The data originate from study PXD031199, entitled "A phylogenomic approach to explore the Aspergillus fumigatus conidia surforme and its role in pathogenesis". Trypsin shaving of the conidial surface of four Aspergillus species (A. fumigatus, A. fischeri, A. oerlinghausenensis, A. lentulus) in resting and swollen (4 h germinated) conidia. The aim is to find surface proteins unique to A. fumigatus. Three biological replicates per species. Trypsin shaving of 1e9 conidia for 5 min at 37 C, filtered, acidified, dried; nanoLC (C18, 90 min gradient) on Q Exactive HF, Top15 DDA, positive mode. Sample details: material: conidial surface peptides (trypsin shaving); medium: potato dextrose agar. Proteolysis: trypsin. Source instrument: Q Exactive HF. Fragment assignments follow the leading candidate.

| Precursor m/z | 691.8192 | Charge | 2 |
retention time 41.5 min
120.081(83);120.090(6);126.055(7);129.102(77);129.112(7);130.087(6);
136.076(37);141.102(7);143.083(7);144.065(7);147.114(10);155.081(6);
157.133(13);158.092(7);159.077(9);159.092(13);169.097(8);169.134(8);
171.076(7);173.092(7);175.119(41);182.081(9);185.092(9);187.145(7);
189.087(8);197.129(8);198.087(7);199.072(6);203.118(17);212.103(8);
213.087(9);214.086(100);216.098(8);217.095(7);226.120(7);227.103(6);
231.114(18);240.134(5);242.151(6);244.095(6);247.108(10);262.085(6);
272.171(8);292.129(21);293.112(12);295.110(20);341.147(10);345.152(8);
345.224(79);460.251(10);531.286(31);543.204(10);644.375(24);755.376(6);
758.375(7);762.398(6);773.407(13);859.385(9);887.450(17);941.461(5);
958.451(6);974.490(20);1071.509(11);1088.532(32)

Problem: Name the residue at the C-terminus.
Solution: Arginine, symbol R.

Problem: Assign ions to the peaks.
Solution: imm F at 120.081, imm R at 129.112, y1-NH3 at 158.092, y1 at 175.119, b2-CH4SO at 231.114, internal ADG at 244.095, b2 at 295.110, y3 at 345.224, y4 at 460.251, y5 at 531.286, y6 at 644.375, y7 at 773.407, y8 at 887.450, y9 at 974.490, y10-NH3 at 1071.509, y10 at 1088.532

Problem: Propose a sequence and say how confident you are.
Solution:
- FM(ox)NSNEIADGIR - confident

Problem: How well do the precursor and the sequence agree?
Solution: Theory gives m/z 691.8221; the error is then -4.2 ppm.

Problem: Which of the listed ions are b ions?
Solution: b2.

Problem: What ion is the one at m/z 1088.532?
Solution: m/z 1088.532 corresponds to y10, i.e. the last 10 residues (NSNEIADGIR), charge 1+.

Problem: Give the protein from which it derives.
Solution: VWFA domain-containing protein (CNMCM8927_001966, A0AAN6BKZ5, Aspergillus lentulus), residues 359 to 370 (other genes whose proteins hold it: 2).